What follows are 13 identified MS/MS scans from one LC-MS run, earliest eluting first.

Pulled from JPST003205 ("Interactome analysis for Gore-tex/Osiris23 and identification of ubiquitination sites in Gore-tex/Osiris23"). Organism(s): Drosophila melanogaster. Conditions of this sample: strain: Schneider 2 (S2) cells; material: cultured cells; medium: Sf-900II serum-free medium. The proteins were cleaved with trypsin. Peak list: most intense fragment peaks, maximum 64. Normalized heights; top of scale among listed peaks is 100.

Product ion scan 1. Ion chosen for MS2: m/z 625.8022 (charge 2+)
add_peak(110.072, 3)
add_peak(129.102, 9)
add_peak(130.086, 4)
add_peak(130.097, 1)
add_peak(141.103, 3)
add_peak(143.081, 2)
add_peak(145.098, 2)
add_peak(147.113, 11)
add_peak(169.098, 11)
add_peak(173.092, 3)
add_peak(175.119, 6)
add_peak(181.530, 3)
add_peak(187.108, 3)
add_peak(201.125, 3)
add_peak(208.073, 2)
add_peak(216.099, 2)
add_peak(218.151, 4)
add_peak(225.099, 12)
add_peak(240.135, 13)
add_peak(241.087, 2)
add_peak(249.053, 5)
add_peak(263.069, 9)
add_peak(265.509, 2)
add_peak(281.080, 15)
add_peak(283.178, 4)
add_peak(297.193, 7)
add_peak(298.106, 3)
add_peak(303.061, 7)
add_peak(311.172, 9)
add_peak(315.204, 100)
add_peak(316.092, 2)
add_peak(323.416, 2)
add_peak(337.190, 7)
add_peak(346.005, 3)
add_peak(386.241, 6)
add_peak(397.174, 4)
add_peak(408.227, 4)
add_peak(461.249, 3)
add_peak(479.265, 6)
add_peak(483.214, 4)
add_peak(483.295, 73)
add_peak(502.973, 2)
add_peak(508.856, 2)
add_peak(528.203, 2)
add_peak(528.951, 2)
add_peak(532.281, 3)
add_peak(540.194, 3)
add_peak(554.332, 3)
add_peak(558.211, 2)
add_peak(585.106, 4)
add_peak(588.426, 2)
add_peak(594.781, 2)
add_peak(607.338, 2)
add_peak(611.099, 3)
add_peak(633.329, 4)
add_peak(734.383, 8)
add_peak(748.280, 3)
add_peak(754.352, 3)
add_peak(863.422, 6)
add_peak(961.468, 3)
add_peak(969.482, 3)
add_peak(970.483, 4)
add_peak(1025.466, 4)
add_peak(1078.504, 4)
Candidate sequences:
- TASQETTAAAGSR	probable
Calculated mass: 1249.5899 Da | Mass error: -0.0 ppm
Peak identities:
145.098 → a2
173.092 → b2
175.119 → y1
461.249 → y5
532.281 → y6
633.329 → y7
734.383 → y8
863.422 → y9
1078.504 → y11

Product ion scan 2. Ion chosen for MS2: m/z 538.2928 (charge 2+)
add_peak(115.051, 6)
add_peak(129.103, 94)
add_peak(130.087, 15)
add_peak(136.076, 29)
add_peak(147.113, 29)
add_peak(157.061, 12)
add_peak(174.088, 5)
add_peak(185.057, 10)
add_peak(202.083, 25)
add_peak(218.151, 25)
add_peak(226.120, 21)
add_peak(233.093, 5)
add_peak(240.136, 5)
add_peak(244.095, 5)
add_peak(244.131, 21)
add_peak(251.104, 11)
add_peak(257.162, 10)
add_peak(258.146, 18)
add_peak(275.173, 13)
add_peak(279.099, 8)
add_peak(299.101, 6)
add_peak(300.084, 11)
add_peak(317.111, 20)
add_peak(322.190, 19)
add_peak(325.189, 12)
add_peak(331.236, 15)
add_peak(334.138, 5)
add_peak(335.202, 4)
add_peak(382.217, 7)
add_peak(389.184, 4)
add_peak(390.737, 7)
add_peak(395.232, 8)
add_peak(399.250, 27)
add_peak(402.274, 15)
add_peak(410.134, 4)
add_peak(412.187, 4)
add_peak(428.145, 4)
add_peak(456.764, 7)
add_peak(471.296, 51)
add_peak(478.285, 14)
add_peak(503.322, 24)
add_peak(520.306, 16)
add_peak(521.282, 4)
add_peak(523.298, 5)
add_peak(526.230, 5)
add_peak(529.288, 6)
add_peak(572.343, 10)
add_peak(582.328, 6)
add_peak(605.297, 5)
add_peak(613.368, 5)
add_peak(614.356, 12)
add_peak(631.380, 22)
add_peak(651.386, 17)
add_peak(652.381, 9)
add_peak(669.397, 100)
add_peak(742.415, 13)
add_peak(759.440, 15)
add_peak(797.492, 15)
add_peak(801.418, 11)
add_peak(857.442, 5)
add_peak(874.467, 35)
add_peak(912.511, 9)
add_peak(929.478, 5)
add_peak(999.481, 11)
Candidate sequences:
- YDKPTPVQK	confident
Calculated mass: 1074.5710 Da | Mass error: +0.1 ppm
Peak identities:
129.103 → y1-H2O
130.087 → y1-NH3
136.076 → imm(Y)
147.113 → y1
244.131 → int. DK
251.104 → a2
257.162 → y2-H2O
258.146 → y2-NH3
275.173 → y2
279.099 → b2
325.189 → int. PVQ
335.202 → y6++
389.184 → b3-H2O
390.737 → y7-NH3++
395.232 → int. PTPV
399.250 → y7++
456.764 → y8++
471.296 → y4
529.288 → p-H2O++
572.343 → y5
605.297 → b5
651.386 → y6-H2O
669.397 → y6
797.492 → y7
801.418 → b7
929.478 → b8

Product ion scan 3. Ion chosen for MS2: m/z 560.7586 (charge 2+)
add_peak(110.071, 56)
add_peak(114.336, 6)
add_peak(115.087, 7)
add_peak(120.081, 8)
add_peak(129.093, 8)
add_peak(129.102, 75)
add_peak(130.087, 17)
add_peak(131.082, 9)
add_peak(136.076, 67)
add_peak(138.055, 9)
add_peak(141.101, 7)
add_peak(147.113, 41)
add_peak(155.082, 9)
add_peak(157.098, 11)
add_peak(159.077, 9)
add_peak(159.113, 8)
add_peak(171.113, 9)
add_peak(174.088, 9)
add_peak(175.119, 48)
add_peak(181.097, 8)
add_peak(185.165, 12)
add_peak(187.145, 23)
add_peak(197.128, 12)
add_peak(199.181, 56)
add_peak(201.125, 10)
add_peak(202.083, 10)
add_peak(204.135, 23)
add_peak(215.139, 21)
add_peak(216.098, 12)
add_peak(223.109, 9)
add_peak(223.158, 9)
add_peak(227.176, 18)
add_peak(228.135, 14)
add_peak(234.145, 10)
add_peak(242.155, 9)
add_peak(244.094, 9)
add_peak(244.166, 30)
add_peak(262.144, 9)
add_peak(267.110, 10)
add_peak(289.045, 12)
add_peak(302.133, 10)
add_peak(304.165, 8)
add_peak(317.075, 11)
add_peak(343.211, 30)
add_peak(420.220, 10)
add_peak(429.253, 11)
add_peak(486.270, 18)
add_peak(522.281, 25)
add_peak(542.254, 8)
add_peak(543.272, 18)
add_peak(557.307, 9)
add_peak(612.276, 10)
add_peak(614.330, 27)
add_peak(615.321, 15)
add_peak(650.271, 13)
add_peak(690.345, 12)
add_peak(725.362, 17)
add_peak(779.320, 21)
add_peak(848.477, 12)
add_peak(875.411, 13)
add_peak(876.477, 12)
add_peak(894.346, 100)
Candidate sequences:
- LIDEDDSSAR	confident
Calculated mass: 1119.5044 Da | Mass error: -1.6 ppm
Peak identities:
175.119 → y1
199.181 → a2
227.176 → b2
420.220 → y4
650.271 → y6
779.320 → y7
894.346 → y8

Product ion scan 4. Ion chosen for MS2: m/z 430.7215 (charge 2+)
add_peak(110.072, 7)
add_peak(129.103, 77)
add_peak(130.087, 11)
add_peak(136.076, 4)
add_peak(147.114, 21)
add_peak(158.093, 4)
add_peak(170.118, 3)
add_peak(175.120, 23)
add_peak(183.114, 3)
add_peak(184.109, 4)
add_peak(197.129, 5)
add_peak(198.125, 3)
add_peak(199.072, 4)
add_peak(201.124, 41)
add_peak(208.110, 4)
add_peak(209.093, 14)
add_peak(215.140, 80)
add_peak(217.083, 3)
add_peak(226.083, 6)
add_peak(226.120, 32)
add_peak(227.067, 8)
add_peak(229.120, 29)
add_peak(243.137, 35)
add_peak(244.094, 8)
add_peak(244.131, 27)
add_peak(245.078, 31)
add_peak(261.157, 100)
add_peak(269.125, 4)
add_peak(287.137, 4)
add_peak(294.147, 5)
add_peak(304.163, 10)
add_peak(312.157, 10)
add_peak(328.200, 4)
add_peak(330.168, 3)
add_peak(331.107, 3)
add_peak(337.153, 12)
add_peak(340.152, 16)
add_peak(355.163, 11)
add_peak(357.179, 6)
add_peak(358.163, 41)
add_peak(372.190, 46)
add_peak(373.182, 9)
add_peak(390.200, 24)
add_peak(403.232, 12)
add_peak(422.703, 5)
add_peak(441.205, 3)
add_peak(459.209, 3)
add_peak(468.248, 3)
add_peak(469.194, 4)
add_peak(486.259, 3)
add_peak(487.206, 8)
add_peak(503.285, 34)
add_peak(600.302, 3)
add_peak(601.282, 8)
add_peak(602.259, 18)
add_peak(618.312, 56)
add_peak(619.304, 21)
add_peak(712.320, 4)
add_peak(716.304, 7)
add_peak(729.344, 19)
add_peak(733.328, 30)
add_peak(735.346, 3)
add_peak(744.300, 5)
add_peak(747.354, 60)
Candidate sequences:
- IEDLENK	confident
Calculated mass: 859.4287 Da | Mass error: -0.3 ppm
Peak identities:
129.103 → y1-H2O
130.087 → y1-NH3
147.114 → y1
201.124 → int. DL-CO
215.140 → a2
217.083 → int. ED-CO
226.083 → int. EN-H2O
227.067 → int. ED-H2O
229.120 → int. DL
243.137 → b2
244.094 → int. EN
244.131 → y2-NH3
245.078 → int. ED
261.157 → y2
330.168 → a3
340.152 → b3-H2O
357.179 → int. LEN
358.163 → b3
372.190 → y3-H2O
390.200 → y3
486.259 → y4-NH3
487.206 → int. EDLE
503.285 → y4
600.302 → y5-H2O
601.282 → y5-NH3
618.312 → y5
729.344 → y6-H2O
747.354 → y6

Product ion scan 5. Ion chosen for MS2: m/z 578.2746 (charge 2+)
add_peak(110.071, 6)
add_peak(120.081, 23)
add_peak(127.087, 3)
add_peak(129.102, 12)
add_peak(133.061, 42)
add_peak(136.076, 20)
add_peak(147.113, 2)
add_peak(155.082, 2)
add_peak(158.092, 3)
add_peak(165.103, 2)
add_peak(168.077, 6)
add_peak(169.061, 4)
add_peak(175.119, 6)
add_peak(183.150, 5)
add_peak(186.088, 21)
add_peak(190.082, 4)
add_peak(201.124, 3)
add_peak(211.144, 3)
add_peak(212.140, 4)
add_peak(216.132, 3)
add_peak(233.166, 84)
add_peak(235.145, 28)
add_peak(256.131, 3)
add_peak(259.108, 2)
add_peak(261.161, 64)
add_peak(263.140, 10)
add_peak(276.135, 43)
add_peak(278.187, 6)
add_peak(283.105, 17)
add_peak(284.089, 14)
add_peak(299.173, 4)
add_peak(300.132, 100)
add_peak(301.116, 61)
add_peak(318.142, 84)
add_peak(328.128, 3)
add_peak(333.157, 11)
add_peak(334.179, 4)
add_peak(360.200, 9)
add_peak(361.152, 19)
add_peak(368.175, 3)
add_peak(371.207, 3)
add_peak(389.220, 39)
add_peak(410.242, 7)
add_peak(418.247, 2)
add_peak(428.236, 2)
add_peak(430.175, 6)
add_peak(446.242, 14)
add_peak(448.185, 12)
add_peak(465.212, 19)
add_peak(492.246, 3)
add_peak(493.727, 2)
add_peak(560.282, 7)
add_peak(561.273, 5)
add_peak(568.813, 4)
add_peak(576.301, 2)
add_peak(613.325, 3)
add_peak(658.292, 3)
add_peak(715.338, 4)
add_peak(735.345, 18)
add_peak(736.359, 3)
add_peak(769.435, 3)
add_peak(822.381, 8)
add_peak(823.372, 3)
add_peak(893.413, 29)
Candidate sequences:
- YVASPYDGQR	probable
Calculated mass: 1154.5356 Da | Mass error: -0.9 ppm
Peak identities:
136.076 → imm(Y)
158.092 → y1-NH3
175.119 → y1
235.145 → a2
263.140 → b2
334.179 → b3
360.200 → y3
368.175 → y6++
735.345 → y6
822.381 → y7
893.413 → y8

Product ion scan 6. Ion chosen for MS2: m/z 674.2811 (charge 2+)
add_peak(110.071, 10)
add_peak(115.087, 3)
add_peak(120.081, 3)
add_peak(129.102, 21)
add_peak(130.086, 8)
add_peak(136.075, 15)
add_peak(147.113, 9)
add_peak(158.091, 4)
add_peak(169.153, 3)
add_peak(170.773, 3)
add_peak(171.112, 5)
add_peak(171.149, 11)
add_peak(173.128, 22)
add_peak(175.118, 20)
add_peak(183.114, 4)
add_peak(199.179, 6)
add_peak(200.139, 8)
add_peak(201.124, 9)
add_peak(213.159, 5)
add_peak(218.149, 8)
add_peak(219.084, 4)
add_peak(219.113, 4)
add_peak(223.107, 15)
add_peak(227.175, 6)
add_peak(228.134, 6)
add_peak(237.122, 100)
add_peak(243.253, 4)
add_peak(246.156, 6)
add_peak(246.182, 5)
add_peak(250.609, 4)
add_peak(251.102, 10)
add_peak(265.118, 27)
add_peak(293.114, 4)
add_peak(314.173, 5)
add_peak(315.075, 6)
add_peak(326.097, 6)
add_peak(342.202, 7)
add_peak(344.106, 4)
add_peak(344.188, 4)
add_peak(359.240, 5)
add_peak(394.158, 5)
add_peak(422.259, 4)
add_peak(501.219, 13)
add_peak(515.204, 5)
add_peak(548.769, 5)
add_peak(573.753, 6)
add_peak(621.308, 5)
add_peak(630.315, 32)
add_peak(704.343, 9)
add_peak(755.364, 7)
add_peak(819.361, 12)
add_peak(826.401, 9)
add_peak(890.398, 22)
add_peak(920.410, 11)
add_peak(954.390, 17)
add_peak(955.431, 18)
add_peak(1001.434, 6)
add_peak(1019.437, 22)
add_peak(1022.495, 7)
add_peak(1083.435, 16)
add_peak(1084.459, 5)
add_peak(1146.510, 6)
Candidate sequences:
- TYEADM(ox)DM(ox)LAR	confident
Calculated mass: 1346.5483 Da | Mass error: -0.4 ppm
Peak identities:
136.075 → imm(Y)
158.091 → y1-NH3
175.118 → y1
237.122 → a2
246.156 → y2
265.118 → b2
359.240 → y3
394.158 → b3
621.308 → y5
819.361 → y7-CH4SO
890.398 → y8-CH4SO
954.390 → y8
1019.437 → y9-CH4SO
1083.435 → y9

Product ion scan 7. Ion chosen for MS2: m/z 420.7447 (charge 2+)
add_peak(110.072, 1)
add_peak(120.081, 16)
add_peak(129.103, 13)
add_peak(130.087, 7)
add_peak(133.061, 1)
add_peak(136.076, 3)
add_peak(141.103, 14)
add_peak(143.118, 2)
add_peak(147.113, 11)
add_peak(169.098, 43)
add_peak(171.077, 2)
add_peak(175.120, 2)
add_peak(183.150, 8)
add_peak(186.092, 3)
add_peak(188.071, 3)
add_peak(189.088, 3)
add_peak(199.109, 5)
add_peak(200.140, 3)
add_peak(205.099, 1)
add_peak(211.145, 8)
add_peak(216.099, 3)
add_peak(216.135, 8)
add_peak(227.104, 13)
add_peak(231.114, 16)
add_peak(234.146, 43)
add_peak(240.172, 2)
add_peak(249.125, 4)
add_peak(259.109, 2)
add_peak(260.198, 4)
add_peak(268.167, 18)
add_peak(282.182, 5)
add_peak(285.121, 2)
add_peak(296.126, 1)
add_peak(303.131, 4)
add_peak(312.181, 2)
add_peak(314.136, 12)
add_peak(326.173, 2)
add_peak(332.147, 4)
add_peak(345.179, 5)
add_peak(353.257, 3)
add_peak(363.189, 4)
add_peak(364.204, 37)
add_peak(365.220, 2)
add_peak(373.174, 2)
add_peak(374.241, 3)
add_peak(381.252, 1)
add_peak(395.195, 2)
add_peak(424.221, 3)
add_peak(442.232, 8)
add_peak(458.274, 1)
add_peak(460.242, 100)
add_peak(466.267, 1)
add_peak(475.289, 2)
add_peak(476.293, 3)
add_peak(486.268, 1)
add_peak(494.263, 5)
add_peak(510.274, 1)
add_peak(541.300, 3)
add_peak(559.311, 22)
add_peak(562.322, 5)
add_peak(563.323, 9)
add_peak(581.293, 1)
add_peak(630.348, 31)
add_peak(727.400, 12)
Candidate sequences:
- LPAVPESK	confident
Calculated mass: 839.4753 Da | Mass error: -0.5 ppm
Peak identities:
129.103 → y1-H2O
130.087 → y1-NH3
141.103 → int. PA-CO
147.113 → y1
169.098 → int. PA
183.150 → a2
199.109 → int. PE-CO
211.145 → b2
216.135 → y2-H2O
227.104 → int. PE
234.146 → y2
268.167 → int. PAV
282.182 → b3
296.126 → int. PES-H2O
314.136 → int. PES
326.173 → int. VPE
345.179 → y3-H2O
353.257 → a4
363.189 → y3
364.204 → y7++
365.220 → int. PAVP
381.252 → b4
442.232 → y4-H2O
460.242 → y4
494.263 → int. PAVPE
541.300 → y5-H2O
559.311 → y5
581.293 → int. PAVPES
630.348 → y6
727.400 → y7

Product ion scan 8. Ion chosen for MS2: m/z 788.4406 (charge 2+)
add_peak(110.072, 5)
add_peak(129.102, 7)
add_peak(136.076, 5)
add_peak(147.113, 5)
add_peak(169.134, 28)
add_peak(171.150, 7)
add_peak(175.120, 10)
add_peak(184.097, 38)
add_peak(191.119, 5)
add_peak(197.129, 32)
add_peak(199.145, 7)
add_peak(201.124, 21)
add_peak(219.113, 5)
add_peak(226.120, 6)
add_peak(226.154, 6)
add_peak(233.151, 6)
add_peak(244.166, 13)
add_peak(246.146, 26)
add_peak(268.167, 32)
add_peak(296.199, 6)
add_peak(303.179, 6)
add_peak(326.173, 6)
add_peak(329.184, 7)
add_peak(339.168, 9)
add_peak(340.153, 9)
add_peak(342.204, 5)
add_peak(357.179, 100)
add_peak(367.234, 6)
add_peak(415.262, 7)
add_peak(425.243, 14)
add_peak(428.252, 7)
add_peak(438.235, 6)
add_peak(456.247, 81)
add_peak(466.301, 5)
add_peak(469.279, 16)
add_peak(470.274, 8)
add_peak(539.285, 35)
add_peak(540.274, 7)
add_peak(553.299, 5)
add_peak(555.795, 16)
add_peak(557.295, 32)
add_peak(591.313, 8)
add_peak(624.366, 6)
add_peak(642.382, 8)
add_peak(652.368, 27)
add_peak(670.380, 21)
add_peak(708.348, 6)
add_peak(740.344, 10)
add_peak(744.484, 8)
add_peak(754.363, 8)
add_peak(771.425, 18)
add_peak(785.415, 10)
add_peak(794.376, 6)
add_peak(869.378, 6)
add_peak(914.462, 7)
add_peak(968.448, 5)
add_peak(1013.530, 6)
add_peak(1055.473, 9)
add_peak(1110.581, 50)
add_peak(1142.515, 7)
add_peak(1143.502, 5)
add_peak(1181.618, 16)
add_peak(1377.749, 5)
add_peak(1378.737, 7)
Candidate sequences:
- VVPVAPVESTQPQPK	confident
Calculated mass: 1574.8668 Da | Mass error: -0.1 ppm
Peak identities:
129.102 → y1-H2O
147.113 → y1
171.150 → a2
199.145 → b2
226.154 → y2-H2O
244.166 → y2
296.199 → b3
466.301 → b5
469.279 → y4
555.795 → y10++
591.313 → y11++
785.415 → y7
914.462 → y8
1013.530 → y9
1110.581 → y10
1181.618 → y11
1377.749 → y13

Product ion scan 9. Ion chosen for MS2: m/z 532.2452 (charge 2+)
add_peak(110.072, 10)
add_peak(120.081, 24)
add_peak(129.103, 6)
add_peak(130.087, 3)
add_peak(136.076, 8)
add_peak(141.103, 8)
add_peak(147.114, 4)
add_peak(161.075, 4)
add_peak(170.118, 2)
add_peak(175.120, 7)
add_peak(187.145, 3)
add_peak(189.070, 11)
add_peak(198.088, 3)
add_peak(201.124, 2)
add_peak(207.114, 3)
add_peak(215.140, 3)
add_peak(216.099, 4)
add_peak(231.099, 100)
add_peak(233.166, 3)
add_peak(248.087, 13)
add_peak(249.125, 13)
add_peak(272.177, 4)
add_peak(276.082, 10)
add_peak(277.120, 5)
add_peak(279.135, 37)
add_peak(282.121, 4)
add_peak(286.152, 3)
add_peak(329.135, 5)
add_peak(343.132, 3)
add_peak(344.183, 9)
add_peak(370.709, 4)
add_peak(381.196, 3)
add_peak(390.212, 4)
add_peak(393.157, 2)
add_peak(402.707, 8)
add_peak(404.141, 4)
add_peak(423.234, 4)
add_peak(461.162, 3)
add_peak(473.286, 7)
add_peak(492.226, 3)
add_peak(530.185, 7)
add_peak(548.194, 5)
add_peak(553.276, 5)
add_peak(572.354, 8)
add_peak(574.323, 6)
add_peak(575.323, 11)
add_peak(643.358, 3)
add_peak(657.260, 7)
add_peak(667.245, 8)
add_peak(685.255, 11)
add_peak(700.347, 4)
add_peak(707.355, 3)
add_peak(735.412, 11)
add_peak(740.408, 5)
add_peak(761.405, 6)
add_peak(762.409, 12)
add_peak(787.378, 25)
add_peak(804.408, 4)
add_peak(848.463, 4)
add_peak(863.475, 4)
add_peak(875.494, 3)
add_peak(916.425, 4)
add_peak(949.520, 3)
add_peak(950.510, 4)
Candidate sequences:
- FESFYSQR	confident
Calculated mass: 1062.4771 Da | Mass error: -1.1 ppm
Peak identities:
120.081 → imm(F)
136.076 → imm(Y)
175.120 → y1
249.125 → a2
277.120 → b2
286.152 → y2-NH3
390.212 → y3
553.276 → y4
700.347 → y5
787.378 → y6
916.425 → y7

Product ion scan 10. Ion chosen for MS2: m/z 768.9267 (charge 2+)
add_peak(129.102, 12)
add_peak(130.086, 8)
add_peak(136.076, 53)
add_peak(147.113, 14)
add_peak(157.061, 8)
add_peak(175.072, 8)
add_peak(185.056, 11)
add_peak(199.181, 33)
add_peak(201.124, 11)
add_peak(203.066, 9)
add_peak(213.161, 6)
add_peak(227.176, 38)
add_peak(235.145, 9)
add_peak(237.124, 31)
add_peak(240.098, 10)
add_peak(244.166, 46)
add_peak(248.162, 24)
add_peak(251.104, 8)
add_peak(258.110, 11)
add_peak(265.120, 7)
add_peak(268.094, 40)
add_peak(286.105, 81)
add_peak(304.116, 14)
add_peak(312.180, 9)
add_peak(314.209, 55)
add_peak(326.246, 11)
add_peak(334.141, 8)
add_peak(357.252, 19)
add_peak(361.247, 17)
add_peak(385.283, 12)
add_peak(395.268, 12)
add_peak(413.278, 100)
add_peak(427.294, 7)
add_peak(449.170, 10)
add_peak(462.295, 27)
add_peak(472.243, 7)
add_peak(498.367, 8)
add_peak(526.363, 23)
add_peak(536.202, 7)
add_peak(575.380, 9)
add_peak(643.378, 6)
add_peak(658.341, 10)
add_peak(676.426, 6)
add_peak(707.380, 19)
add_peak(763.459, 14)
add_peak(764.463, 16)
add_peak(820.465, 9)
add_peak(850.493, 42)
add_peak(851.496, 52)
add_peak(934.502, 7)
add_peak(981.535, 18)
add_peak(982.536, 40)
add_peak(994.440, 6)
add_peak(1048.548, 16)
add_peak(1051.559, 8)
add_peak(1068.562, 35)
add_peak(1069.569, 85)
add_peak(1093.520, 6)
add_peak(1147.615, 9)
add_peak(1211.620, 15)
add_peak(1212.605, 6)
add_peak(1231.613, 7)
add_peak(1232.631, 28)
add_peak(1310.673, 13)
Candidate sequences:
- LIVYNNLAM(ox)TQIK	confident
Calculated mass: 1535.8382 Da | Mass error: +0.5 ppm
Peak identities:
129.102 → y1-H2O
130.086 → y1-NH3
136.076 → imm(Y)
147.113 → y1
199.181 → a2
227.176 → b2
326.246 → b3
643.378 → y6-CH4SO
707.380 → y6
820.465 → y7
934.502 → y8
1048.548 → b9
1147.615 → y10-CH4SO
1211.620 → y10
1310.673 → y11

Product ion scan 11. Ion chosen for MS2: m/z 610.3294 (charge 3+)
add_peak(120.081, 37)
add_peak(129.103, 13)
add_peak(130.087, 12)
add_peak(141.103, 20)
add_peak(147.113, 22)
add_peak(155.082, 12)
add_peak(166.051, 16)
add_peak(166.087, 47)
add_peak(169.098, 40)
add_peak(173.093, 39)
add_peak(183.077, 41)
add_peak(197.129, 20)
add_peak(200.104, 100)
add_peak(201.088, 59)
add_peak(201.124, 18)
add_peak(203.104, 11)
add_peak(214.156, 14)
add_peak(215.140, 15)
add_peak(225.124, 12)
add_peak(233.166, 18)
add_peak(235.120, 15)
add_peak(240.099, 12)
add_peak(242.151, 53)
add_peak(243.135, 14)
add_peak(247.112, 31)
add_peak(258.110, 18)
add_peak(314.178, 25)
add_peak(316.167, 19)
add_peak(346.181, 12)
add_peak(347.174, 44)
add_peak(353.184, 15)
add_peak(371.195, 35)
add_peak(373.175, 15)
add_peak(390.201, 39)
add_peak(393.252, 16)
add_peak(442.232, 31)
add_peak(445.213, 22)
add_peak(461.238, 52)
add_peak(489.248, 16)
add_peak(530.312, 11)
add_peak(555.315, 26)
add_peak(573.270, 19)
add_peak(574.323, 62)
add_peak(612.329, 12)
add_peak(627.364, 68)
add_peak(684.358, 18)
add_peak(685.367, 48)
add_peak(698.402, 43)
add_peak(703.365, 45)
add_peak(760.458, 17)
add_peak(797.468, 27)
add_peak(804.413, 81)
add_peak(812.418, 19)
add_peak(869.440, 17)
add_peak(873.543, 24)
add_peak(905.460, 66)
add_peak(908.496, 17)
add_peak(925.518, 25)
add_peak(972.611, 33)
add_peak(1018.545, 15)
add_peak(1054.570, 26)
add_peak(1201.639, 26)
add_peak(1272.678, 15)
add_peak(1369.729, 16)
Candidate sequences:
- AQFLPAFEQVAPHFVK	confident
Calculated mass: 1827.9672 Da | Mass error: -0.4 ppm
Peak identities:
120.081 → imm(F)
129.103 → y1-H2O
130.087 → y1-NH3
147.113 → y1
183.077 → b2-NH3
197.129 → y3++
200.104 → b2
316.167 → int. PAF
347.174 → b3
393.252 → y3
445.213 → int. PAFE
530.312 → y4
573.270 → int. PAFEQ
627.364 → y5
685.367 → y12++
698.402 → y6
797.468 → y7
908.496 → y8-NH3
925.518 → y8
1054.570 → y9
1201.639 → y10
1272.678 → y11
1369.729 → y12

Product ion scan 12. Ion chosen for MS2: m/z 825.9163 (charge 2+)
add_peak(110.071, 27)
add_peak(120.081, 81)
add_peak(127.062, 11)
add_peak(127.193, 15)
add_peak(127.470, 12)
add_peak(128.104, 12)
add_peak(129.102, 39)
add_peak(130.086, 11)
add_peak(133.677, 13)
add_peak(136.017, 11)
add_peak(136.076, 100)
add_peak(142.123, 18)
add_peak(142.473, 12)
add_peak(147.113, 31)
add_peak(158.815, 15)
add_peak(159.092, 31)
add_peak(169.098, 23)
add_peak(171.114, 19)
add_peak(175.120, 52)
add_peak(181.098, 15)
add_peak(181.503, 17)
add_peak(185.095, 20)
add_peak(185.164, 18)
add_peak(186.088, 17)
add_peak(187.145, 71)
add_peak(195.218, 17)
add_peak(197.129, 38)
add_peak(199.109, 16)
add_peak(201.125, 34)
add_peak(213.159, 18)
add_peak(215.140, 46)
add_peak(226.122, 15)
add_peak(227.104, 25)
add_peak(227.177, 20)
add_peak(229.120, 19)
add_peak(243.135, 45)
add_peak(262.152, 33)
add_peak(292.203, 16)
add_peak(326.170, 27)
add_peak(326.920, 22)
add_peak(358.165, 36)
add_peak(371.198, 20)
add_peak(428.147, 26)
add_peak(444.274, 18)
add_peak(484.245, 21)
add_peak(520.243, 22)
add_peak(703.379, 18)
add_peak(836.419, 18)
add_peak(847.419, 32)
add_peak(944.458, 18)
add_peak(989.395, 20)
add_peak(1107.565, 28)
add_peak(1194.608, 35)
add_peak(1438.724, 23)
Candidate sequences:
- IEDVSFLVIDETDR	confident
Calculated mass: 1649.8148 Da | Mass error: +1.9 ppm
Peak identities:
120.081 → imm(F)
175.120 → y1
215.140 → a2
243.135 → b2
358.165 → b3
520.243 → y4
847.419 → y7
1107.565 → y9
1194.608 → y10

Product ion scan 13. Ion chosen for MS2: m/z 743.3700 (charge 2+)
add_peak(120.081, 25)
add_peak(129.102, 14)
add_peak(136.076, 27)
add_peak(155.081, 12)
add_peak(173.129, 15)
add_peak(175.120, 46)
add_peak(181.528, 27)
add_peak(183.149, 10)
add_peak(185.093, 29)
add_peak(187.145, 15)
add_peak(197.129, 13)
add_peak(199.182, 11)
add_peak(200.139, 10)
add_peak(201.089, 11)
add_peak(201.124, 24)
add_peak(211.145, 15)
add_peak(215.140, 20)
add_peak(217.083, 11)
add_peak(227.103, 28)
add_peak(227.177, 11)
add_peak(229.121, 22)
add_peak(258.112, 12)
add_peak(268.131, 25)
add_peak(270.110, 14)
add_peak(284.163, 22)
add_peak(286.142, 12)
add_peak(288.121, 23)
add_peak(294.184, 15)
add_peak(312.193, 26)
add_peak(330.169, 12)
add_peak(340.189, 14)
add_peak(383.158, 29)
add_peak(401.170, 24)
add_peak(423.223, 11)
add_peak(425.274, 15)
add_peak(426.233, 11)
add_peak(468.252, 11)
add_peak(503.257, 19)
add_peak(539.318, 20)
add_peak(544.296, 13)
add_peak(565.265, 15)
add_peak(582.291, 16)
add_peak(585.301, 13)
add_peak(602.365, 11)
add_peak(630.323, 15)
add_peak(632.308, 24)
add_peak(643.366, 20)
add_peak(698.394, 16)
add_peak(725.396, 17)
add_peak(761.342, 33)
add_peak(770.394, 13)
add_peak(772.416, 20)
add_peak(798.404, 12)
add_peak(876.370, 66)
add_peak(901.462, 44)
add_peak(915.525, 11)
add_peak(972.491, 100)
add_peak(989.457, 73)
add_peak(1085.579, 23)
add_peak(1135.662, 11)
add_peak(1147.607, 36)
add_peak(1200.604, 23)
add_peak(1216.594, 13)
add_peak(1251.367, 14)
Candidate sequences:
- (ac)-AATDIAEEAFHLR	confident
Calculated mass: 1484.7260 Da | Mass error: -0.3 ppm
Peak identities:
120.081 → imm(F)
175.120 → y1
185.093 → b2
268.131 → b3-H2O
270.110 → int. ATD-H2O
286.142 → b3
288.121 → int. ATD
330.169 → int. TDI
383.158 → b4-H2O
401.170 → b4
643.366 → y5
772.416 → y6
901.462 → y7
972.491 → y8
1085.579 → y9
1200.604 → y10